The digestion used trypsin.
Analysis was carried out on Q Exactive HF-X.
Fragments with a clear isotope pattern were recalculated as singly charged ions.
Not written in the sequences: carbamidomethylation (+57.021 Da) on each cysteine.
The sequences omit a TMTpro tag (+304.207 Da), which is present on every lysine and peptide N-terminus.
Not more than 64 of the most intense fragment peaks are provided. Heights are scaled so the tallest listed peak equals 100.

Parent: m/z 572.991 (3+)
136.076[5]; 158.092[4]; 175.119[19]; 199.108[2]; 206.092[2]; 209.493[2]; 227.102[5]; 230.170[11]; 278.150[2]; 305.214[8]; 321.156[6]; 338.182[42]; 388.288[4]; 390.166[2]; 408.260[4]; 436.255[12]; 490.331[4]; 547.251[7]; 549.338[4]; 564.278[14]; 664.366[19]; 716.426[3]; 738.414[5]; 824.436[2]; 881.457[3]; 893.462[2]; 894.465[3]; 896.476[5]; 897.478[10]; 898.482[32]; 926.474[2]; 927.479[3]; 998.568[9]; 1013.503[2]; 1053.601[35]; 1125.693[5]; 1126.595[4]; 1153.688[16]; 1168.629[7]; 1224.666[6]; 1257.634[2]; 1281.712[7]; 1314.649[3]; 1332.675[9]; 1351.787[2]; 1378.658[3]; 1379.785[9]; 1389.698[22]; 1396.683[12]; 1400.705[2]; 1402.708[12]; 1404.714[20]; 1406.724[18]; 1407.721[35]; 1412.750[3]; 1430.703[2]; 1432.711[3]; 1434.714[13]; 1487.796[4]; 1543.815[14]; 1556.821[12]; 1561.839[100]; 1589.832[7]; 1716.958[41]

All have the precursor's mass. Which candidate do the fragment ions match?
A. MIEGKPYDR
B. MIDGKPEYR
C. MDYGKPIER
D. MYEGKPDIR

The peptide is MIDGKPEYR (B).

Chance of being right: 99%
Assigned peaks: y2 at 338.182, prec at 1716.958, y6 at 1053.601, b3 at 664.366, y1 at 175.119, b5 at 1153.688, y4 at 564.278, b1 at 436.255, b7 at 1379.785, tag ion at 305.214, y4-17 at 547.251, y7 at 1168.629, y8 at 1281.712, y2-17 at 321.156, Imm-Y at 136.076, a5 at 1125.693, b2 at 549.338, y1-17 at 158.092, a1 at 408.260, internal GKPE at 716.426, internal PEY at 390.166, a7 at 1351.787